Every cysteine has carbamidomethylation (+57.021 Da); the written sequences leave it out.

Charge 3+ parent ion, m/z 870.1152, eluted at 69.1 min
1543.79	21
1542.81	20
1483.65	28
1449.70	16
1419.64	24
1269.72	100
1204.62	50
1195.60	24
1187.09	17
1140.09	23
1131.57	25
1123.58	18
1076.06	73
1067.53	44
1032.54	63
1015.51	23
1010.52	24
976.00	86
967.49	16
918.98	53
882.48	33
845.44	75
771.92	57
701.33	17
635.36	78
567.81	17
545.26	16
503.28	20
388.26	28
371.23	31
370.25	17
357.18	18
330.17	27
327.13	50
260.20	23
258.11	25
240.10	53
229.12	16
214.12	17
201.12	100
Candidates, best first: {"TVEQSLNFFGTDPERGLTLDQIK": 0.99}
Error: +2.2 ppm
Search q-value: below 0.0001
Protein: Calcium-transporting ATPase sarcoplasmic/endoplasmic reticulum type (SERCA, P22700)
Position in protein: 8-30
Order taken from the database: T1-V2, G10-D12, P13-L19, I22-K23
Peak identities:
| m/z | ion |
|---|---|
| 201.12 | b2 |
| 229.12 | internal VE |
| 240.10 | internal EQ-H2O |
| 258.11 | internal EQ |
| 260.20 | y2 |
| 330.17 | b3 |
| 357.18 | internal VEQ |
| 370.25 | y3-H2O |
| 371.23 | y3-NH3 |
| 388.26 | y3 |
| 503.28 | y4 |
| 545.26 | b5 |
| 635.36 | y11²⁺ |
| 771.92 | y14²⁺ |
| 845.44 | y15²⁺ |
| 918.98 | y16²⁺ |
| 967.49 | y17-NH3²⁺ |
| 976.00 | y17²⁺ |
| 1032.54 | y18²⁺ |
| 1076.06 | y19²⁺ |
| 1131.57 | y20-NH3²⁺ |
| 1140.09 | y20²⁺ |
| 1195.60 | y21-H2O²⁺ |
| 1204.62 | y21²⁺ |
| 1269.72 | y11 |
| 1419.64 | b13-NH3 |
| 1542.81 | y14 |

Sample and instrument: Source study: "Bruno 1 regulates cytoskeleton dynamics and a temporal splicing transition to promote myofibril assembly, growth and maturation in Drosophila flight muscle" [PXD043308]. Derived from Drosophila melanogaster. Experimental condition: material: flight muscle. The peptides come from proteins digested with trypsin. Acquisition: HCD on Q Exactive HF.